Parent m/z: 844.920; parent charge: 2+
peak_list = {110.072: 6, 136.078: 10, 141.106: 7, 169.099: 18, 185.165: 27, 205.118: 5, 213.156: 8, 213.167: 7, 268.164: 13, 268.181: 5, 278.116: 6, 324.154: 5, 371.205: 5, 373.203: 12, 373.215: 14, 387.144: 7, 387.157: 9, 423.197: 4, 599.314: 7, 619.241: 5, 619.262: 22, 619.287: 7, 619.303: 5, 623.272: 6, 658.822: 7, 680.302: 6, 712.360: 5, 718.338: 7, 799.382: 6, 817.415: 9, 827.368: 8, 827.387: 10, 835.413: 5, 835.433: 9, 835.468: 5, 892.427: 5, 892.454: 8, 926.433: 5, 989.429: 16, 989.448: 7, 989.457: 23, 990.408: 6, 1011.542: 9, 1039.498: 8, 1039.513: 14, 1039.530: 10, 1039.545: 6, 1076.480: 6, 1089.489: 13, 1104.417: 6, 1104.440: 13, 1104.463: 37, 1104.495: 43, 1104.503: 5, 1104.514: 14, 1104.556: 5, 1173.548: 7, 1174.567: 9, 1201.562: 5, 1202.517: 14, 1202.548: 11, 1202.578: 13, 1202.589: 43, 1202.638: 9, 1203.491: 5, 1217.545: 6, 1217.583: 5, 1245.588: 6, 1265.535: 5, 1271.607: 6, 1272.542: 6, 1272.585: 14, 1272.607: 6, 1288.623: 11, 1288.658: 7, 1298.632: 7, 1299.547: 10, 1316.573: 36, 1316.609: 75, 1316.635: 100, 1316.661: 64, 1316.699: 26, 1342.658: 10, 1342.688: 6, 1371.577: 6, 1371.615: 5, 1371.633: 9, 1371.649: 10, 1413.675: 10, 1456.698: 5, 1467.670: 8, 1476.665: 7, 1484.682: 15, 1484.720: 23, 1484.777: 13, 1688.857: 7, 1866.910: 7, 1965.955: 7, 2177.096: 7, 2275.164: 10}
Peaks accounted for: y_2 +VS at 205.12; y_4 +PA at 373.20; y_14 at 1476.67; b_2 +IV at 213.16; b_6 at 599.31; b_8 +VH at 835.43; b_9 +G at 892.45; b_10 +F at 1039.51; b_11 +Y at 1202.59; b_12 +N at 1316.64; b_12 2+ at 658.82; b_13 +P at 1413.68; b_14 +A at 1484.72; b_8-H2O at 817.42; b_12-H2O at 1298.63; b_14-NH3 at 1467.67; a_2 at 185.17; PAV internal at 268.16; immonium H at 110.07; immonium Y at 136.08
Candidate peptides:
  IVDGDVVHGFYNPAVS | 99%
Mods: none; Chemical formula: C77H113N19O24; Monoisotopic mass: 1687.8206 Da; Backbone bonds with an ion: 9 of 15; Species: Homo sapiens; Precursor neutral mass: 1687.825 Da

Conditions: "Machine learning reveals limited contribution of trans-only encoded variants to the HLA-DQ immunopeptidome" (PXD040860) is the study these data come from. Biological source: Homo sapiens. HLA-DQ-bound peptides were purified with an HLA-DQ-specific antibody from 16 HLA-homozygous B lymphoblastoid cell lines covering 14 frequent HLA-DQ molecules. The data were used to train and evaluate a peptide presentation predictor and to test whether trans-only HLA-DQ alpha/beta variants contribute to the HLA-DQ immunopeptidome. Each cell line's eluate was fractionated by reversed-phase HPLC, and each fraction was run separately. Experimental condition: run type: fraction series; strain: IHW09072; material: HLA-homozygous B lymphoblastoid cells; medium: RPMI with 15% fetal bovine serum and sodium pyruvate; extract: HLA-DQ-bound peptides (SPVL3 antibody affinity eluate); fraction: RP-HPLC fraction 22. Note that the peptides were measured with no protease digestion. Spectrometer: TripleTOF 5600.